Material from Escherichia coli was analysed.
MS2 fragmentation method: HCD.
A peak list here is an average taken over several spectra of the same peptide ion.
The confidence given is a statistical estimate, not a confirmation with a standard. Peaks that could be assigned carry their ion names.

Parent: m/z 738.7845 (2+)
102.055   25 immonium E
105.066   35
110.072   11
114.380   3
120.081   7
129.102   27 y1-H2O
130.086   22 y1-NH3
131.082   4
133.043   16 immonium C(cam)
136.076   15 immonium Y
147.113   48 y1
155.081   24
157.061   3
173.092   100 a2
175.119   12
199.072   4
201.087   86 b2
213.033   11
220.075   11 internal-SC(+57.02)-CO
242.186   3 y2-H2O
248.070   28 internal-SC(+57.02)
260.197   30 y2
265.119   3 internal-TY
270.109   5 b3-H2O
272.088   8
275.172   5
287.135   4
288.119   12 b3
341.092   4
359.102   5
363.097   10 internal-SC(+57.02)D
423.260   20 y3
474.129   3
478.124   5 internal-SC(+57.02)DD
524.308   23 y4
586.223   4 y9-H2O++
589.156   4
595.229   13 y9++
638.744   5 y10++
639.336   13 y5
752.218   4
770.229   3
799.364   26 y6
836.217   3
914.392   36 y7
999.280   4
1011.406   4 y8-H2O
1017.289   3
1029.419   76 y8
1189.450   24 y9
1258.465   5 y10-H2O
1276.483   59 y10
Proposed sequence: AESC(+57.02)DDC(+57.02)DTYLK
Probability: 99%
Monoisotopic mass: 1475.5545 Da; Explained intensity: 82%; Cleavages seen: 10 of 11